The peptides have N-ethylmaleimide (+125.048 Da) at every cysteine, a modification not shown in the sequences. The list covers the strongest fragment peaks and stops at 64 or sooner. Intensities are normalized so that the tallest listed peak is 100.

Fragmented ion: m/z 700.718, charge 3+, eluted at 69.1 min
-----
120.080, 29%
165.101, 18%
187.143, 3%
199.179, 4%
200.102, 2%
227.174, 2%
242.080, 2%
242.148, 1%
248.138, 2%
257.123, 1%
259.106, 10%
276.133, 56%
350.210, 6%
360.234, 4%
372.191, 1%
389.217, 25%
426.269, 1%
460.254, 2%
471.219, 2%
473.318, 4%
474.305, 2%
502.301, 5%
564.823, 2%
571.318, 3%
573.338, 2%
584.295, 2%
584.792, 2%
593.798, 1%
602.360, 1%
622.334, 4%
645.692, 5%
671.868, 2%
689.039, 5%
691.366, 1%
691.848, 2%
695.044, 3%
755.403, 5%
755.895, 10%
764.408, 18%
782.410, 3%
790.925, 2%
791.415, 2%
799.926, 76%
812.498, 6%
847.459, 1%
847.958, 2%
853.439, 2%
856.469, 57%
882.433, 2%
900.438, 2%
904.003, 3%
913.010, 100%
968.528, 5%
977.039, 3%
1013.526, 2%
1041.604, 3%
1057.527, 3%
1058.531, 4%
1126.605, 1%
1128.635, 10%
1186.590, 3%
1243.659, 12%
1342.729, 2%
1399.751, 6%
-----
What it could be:
1. FQLIAQGVDSQTLPELGRK - 0.99
Mods: none; Chemical formula: C93H154N26O29; Calculated mass: 2099.1375 Da; Backbone bonds with an ion: 15 of 18; Precursor neutral mass: 2099.132 Da; Stretches of unproven order: Q11-T12, G17-K19
Matched peaks:
* 120.08 = imm. F
* 199.18 = int(LI-CO)
* 200.10 = int(AQ)
* 227.17 = int(LI)
* 242.15 = int(QL)
* 248.14 = a2
* 257.12 = int(AQG)
* 259.11 = b2-NH3
* 276.13 = b2
* 350.21 = y6 2+
* 360.23 = y3
* 372.19 = b3-NH3
* 389.22 = b3
* 426.27 = int(QLIA)
* 473.32 = y4
* 474.31 = a4
* 502.30 = b4
* 564.82 = y10 2+
* 571.32 = y16 3+
* 573.34 = b5
* 602.36 = y5
* 622.33 = y11 2+
* 671.87 = y12 2+
* 691.37 = y13-H2O 2+
* 695.04 = parent-NH3 3+
* 755.40 = y14-H2O 2+
* 755.90 = y14-NH3 2+
* 764.41 = y14 2+
* 790.93 = y15-H2O 2+
* 791.42 = y15-NH3 2+
* 799.93 = y15 2+
* 812.50 = y7
* 847.46 = y16-H2O 2+
* 847.96 = y16-NH3 2+
* 856.47 = y16 2+
* 904.00 = y17-H2O 2+
* 913.01 = y17 2+
* 977.04 = y18 2+
* 1041.60 = y9
* 1128.64 = y10
* 1243.66 = y11
* 1342.73 = y12
* 1399.75 = y13

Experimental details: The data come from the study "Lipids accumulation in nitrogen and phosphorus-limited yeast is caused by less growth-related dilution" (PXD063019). Organisms in this study: Yarrowia lipolytica and Rhodotorula toruloides. Sample conditions: strain: IFO0880; material: cells; method: label-free data-dependent acquisition, Orbitrap Fusion Lumos. Proteins were cut into peptides with trypsin. Acquired with HCD fragmentation.